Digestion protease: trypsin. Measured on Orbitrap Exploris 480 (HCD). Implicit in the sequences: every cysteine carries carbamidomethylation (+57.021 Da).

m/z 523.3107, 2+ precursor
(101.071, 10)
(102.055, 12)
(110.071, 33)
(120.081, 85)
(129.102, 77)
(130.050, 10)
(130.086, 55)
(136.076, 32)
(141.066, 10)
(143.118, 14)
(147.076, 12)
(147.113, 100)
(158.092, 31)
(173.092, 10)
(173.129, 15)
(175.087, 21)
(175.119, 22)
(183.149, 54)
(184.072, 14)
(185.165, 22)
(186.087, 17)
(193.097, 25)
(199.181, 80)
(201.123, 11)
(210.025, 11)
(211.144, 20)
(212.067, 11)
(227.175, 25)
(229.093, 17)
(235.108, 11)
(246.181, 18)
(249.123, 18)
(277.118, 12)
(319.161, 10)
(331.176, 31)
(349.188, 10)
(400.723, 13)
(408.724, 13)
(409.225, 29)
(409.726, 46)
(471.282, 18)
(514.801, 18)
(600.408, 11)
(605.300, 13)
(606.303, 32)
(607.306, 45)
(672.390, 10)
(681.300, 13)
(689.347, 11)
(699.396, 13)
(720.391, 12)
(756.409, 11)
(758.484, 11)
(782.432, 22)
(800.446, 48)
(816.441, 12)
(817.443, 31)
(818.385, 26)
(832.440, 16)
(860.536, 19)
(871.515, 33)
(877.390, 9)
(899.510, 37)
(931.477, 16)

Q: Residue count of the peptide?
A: Number of residues: 9.

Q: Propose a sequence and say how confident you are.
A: NAFRPLTVK
Chance of being right: 0.95
Competing matches: none

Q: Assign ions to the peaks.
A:
- imm(F), 120.081
- y1-H2O, 129.102
- y1-NH3, 130.086
- y1, 147.113
- a2, 158.092
- b2, 186.087
- y2, 246.181
- b7++, 400.723
- precursor-NH3++, 514.801
- b6, 699.396
- b7-H2O, 782.432
- b7, 800.446
- y7, 860.536
- a8, 871.515
- b8, 899.510

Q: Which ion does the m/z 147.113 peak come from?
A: m/z 147.113 = y1; the last residue (K), charge 1+.

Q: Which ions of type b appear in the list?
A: b2, b6, b7 and b8.

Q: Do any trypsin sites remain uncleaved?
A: No missed cleavages.

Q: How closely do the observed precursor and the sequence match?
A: Expected m/z 523.3113; deviation -1.1 ppm.